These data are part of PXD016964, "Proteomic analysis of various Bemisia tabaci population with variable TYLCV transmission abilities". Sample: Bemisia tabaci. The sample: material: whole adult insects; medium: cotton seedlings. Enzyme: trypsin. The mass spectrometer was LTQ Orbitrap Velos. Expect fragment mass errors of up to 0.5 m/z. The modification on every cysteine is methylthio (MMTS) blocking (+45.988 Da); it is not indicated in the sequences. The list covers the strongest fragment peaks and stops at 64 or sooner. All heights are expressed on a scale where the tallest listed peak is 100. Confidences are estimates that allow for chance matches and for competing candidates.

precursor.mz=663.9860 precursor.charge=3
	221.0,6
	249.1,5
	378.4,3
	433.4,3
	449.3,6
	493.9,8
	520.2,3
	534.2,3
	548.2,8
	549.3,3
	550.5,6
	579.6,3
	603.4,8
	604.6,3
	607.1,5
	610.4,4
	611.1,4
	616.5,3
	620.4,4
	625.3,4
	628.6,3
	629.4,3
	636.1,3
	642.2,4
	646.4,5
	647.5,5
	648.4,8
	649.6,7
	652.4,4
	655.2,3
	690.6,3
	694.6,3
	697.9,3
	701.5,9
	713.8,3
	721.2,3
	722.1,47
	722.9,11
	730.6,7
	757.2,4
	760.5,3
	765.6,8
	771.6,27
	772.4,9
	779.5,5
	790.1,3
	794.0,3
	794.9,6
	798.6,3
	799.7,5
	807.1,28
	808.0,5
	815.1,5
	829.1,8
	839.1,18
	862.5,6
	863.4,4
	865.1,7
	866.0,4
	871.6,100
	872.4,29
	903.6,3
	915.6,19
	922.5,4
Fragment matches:
- y4, 433.4
- y6 +GI, 603.4
- y13^2, 722.1
- y14^2 +V, 771.6
- y15^2 +A, 807.1
- y16^2 +E, 871.6
- b2 +CV, 249.1
- b4 +EA, 449.3
- b5 +V, 548.2
- b5 M+1, 549.3
Interpretation: CVEAVTEILHDMGIASQK (confidence 99%)
Monoisotopic mass: 1988.9370 Da
Mass error: -0.4 ppm
Bonds covered: 6 of 17
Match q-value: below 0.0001
Protein match: Alpha-tubulin N-acetyltransferase (BEMITA_LOCUS3221, A0A9P0A4E9)
Position in protein: 38-55
Organism: Bemisia tabaci
Measured neutral mass: 1988.936 Da